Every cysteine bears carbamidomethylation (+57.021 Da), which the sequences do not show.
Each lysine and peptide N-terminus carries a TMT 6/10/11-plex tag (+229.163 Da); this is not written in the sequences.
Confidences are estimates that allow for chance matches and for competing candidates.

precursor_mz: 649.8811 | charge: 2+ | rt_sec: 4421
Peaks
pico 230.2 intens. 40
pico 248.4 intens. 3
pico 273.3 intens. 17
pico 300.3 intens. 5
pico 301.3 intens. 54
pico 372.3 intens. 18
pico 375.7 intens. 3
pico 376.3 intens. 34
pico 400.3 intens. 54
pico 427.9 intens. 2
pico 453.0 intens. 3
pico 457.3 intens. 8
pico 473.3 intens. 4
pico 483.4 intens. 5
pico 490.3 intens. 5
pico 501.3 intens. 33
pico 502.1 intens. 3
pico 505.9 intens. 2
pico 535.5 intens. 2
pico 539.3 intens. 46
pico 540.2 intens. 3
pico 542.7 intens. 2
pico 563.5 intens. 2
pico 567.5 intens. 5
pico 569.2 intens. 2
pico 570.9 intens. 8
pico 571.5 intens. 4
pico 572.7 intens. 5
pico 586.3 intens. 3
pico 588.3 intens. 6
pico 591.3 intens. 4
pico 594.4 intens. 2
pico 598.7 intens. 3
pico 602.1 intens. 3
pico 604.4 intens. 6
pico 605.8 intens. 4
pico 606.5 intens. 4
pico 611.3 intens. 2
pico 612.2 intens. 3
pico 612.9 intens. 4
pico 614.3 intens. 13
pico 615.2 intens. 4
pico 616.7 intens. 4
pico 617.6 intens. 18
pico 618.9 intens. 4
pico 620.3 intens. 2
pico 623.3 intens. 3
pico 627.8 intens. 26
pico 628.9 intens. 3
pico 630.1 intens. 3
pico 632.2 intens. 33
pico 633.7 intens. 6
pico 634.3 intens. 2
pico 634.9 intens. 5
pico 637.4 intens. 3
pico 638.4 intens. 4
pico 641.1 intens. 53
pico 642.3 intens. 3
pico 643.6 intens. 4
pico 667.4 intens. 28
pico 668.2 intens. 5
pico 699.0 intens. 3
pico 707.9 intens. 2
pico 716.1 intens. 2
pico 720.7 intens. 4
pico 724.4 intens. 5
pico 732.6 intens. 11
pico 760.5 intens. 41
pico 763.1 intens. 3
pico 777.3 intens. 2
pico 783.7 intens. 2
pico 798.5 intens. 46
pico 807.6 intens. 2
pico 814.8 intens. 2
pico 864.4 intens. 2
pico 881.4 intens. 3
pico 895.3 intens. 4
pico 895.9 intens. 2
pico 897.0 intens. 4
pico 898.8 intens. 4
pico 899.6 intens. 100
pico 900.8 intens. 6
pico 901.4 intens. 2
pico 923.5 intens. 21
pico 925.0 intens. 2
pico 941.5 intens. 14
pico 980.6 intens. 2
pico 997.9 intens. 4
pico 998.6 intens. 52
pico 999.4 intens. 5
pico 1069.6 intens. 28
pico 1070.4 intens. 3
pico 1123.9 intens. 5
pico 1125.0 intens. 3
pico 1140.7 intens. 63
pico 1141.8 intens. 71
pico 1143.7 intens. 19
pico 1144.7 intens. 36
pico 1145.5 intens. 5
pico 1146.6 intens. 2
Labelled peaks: 376.3: y1 +K, 539.3: y2 +Y, 667.4: y3 +Q, 798.5: y4 +M, 899.6: y5 +T, 998.6: y6 +V, 301.3: b1 +A, 400.3: b2 +V, 501.3: b3 +T, 760.5: b5 +MQ, 923.5: b6 +Y, 980.6: y6-H2O, 483.4: b3-H2O, 614.3: b4-H2O, 273.3: a1, 372.3: a2, 473.3: a3, 604.4: a4, 641.1: p-H2O^2+, 540.2: y2 isotope, 615.2: b4-H2O isotope, 668.2: y3 isotope
Putative peptide: AVTMQYK
Confidence: 99%
Chemical formula: C53[13C]8H101N11[15N]2O15S
Theoretical neutral mass: 1297.7470 Da
Intensity explained: 52%
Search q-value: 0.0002
From protein: Uncharacterized protein (PAPYR_8391, A0ABQ8UEX9)
Taxon: Paratrimastix pyriformis
Neutral mass: 1297.748 Da

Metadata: organism=Paratrimastix pyriformis. Sample details: material: cells; tmt channels: differential centrifugation subcellular fractions (LOPIT). Cleavage enzyme: trypsin. Precursors were fragmented using CID; instrument: Orbitrap Fusion. MS2 resolution: low (0.5 m/z tolerance).